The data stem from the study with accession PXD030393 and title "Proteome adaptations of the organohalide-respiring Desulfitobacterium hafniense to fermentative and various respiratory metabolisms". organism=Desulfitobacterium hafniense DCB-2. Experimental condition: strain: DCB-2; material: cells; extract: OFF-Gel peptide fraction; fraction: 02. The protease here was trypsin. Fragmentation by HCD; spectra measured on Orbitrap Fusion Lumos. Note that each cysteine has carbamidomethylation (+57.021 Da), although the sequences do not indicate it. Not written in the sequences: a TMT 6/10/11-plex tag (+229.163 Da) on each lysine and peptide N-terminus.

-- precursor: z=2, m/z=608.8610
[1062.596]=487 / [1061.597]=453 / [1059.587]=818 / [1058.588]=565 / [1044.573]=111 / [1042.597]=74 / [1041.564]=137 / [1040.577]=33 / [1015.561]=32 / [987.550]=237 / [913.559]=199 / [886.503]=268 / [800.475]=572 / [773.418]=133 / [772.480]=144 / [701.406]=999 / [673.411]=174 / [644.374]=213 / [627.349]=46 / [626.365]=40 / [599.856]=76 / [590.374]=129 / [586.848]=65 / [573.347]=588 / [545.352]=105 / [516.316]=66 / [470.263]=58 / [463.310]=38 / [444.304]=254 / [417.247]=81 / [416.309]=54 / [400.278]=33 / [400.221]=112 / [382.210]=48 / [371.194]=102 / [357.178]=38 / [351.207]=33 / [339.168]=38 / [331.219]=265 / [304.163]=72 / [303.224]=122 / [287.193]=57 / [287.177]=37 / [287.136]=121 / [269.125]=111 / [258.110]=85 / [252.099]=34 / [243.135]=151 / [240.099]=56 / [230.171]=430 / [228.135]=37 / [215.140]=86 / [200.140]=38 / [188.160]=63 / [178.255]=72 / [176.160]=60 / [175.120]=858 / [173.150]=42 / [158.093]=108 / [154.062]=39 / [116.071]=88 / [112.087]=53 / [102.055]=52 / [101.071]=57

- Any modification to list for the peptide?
  No modifications to list.

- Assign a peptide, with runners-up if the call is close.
    TLEQVLER, very high, 99%

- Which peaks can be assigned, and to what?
    101.07 immonium Q
  102.06 immonium E
  112.09 immonium R-17
  158.09 y1-17
  175.12 y1
  200.14 int QV-28
  215.14 int LE-28
  228.14 int QV
  230.17 whole tag
  240.10 int EQ-18
  243.14 int LE
  258.11 int EQ
  287.14 y2-17
  303.22 a1
  304.16 y2
  331.22 b1
  339.17 int EQV-18
  357.18 int EQV
  371.19 int LEQ
  400.22 y3-17
  416.31 a2
  417.25 y3
  444.30 b2
  470.26 int LEQV
  516.32 y4
  545.35 a3
  573.35 b3
  599.86 precursor-18^2+
  626.37 y5-18
  627.35 y5-17
  644.37 y5
  673.41 a4
  701.41 b4
  772.48 a5
  773.42 y6
  800.48 b5
  886.50 y7
  913.56 b6
  1042.60 b7

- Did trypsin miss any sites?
  No missed cleavages.

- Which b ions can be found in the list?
  b1, b2, b3, b4, b5, b6 and b7.

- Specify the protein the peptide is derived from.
  Molybdopterin-guanine dinucleotide biosynthesis protein B (Dhaf_4097, B8FTL4), residues 83 to 90.

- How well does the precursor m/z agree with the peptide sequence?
  The computed m/z is 608.8586; the error is therefore +4.0 ppm.